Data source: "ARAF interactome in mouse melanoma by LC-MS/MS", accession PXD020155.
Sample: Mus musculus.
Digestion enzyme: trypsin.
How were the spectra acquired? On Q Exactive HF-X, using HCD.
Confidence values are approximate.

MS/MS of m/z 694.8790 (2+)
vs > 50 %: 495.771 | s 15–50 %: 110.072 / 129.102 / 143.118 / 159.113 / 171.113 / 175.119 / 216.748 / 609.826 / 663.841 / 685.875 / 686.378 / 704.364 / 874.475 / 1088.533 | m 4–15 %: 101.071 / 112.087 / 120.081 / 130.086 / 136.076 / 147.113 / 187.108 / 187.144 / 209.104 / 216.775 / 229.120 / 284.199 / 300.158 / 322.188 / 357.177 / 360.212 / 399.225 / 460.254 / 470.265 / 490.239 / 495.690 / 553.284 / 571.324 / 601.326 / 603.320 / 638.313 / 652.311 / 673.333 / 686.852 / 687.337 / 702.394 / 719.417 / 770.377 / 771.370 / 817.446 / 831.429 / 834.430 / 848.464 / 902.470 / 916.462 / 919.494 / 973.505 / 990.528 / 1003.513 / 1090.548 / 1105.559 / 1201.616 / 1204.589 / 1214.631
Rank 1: AVIDAAETSSLRR [very strong, 99%]
Modified residues: none
Formula: C57H101N19O21
Mass error: +1.1 ppm
Matched intensity: 53%
Backbone bonds with an ion: 7 of 12
Organism: Mus musculus
Order taken from the database: A1-V2, T8-R12
Peak identities:
ion	m/z
R-NH3 immonium	112.09
a2	143.12
b2	171.11
y1	175.12
int ID	229.12
b3	284.20
int IDA	300.16
y6^2	360.21
b4	399.23
y8^2	460.25
b5	470.27
y9^2	495.77
y10^2	553.28
y11^2	609.83
parent-H2O^2	685.88
parent-H2O^2 iso1	686.38
y6-NH3	702.39
y6	719.42
y7-NH3	831.43
y7	848.46
y8-NH3	902.47
y8	919.49
y9-NH3	973.51
y9	990.53
y10-NH3	1088.53
y10	1105.56
y11-NH3	1201.62
b12	1214.63